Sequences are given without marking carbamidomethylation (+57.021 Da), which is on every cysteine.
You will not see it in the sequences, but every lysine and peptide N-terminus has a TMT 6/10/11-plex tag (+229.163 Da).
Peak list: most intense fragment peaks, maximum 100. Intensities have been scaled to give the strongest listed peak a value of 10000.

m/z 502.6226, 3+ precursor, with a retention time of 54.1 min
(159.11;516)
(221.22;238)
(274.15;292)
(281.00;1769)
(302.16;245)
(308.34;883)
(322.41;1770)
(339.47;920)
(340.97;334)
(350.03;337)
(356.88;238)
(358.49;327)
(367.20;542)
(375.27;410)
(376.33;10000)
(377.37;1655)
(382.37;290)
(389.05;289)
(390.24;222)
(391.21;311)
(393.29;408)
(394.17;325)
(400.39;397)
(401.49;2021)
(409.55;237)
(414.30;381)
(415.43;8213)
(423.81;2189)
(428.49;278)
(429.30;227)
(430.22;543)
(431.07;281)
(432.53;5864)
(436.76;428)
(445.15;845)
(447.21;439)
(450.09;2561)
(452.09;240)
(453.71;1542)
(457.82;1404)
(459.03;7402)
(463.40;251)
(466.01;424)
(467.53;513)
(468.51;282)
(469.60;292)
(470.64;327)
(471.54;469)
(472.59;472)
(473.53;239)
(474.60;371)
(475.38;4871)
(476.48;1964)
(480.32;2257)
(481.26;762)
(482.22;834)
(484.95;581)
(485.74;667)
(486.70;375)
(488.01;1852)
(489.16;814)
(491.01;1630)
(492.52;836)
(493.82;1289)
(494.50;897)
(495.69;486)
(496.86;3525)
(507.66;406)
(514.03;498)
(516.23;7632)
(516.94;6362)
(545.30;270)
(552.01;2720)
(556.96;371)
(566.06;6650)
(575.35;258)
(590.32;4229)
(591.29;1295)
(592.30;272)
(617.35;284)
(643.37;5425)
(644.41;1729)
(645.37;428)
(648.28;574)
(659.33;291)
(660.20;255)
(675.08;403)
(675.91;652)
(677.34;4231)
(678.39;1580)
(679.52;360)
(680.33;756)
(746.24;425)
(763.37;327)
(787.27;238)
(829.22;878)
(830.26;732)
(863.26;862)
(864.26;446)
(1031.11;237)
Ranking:
1) HIYWSDVK: secure
PTMs: only the fixed ones; Formula: C66[13C]8H110N14[15N]2O17; Backbone bonds with an ion: 7 of 7; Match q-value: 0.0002; Protein match: Low-density lipoprotein receptor-related protein 2 (LRP2, P98164); Position in protein: 4155-4162; Protein's organism: Homo sapiens; Observed mass: 1504.846 Da; Stretches of unproven order: none
Labelled peaks: 376.33 y1; 475.38 y2; 590.32 y3; 677.34 y4; 339.47 y4 2+; 432.53 y5 2+; 367.20 b1; 480.32 b2; 643.37 b3; 322.41 b3 2+; 415.43 b4 2+; 459.03 b5 2+; 516.23 b6 2+; 566.06 b7 2+; 496.86 precursor-H2O 3+; 159.11 W immonium; 377.37 y1 iso1; 476.48 y2 iso1; 481.26 b2 iso1; 591.29 y3 iso1; 644.41 b3 iso1; 678.39 y4 iso1

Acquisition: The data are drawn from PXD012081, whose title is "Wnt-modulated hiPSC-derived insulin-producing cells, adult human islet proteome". The origin of the sample is Homo sapiens. Recorded for this sample: run type: fraction series; material: hiPSC-derived pancreatic endocrine cells and adult pancreatic islets (mixed in TMT pool); extract: basic pH reversed-phase peptide fraction. Digest: trypsin. Fragmentation by CID; spectra measured on Orbitrap Fusion. Fragment masses are of low resolution, good to about 0.5 m/z.